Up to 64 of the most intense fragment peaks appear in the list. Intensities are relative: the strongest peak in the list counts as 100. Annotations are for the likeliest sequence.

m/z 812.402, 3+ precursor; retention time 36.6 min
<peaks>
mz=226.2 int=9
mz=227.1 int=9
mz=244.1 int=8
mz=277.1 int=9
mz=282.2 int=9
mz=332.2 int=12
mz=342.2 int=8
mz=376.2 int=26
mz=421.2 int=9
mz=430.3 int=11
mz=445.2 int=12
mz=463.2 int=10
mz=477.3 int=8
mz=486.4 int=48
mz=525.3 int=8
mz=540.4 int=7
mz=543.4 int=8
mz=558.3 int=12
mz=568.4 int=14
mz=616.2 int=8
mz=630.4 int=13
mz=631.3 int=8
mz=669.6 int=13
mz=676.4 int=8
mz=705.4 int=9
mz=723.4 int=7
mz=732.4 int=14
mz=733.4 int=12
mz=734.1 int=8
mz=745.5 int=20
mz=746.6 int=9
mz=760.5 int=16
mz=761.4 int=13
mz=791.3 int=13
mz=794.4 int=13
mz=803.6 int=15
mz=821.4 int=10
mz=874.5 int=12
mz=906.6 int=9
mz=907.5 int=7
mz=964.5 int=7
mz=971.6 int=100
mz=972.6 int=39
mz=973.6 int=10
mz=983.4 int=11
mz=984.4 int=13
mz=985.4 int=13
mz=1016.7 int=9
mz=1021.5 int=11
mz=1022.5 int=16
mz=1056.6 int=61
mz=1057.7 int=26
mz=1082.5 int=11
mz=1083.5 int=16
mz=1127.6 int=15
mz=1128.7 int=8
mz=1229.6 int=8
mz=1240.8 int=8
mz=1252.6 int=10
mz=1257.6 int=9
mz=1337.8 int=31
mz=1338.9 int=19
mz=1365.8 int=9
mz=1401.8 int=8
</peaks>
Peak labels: y4 at 430.3, y5 +L at 543.4, y6 +S at 630.4, y7 +D at 745.5, y8 +E at 874.5, y9 +P at 971.6, y9++ at 486.4, y13 at 1401.8, b4 at 421.2, b7 +IAA at 676.4, b12++ at 568.4, b14 +DD at 1365.8, y3-NH3 at 342.2, b11-H2O at 1016.7, a8 at 705.4, y7 M+1 at 746.6, y9 M+1 at 972.6
Top hit: EGAYIAAGSTITDDVPEDSLAIAR, probability 0.90
Theoretical neutral mass: 2434.1864 Da
Bonds covered: 11 of 23
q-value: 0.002
Residues the ladder does not order: E1-Y4, I5-A7, G8-I11, A21-R24

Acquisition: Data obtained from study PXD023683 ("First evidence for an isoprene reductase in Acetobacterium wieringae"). The sample: organism: enrichment culture (Acetobacterium wieringae and Comamonas sp.); material: cells; medium: H2/bicarbonate minimal medium; treatment: no isoprene; time: 10 days. Digestion of the proteins employed trypsin. Acquisition: HCD on Orbitrap Fusion Lumos. Fragment masses are of low resolution, good to about 0.5 m/z.